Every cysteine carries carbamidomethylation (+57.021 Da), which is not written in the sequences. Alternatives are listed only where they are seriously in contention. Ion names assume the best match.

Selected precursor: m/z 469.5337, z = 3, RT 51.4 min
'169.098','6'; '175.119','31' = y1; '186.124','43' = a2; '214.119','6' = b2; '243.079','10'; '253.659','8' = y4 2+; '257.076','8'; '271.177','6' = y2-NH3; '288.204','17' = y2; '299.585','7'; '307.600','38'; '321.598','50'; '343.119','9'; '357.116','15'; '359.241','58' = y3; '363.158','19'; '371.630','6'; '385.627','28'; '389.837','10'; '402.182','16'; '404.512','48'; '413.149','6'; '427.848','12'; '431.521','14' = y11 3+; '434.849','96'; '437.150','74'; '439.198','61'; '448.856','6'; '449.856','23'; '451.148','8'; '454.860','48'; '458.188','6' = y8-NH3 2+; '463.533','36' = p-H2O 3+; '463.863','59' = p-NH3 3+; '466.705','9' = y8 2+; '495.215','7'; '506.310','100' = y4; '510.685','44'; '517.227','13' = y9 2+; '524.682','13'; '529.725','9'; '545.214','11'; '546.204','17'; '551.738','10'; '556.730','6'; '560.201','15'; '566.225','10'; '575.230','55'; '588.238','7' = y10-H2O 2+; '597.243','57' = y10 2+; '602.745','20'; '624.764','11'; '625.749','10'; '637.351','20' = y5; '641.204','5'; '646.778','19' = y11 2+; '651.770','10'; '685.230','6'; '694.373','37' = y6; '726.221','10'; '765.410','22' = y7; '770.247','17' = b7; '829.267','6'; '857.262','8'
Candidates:
* NVCTEAGMFAIR with a calcium ion in place of two protons (+37.947 Da); the site is not settled (0.90)
Protein match: 26S proteasome regulatory subunit 10B (PSMC6, P62333); Location: 345-356

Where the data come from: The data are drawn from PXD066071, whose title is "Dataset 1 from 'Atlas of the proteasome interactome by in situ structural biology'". Sample from Homo sapiens. Recorded for this sample: treatment: in situ SDA crosslinking with UV; fraction: SEC fraction 10. Proteins were digested with trypsin. What were the spectra measured on? Orbitrap Eclipse.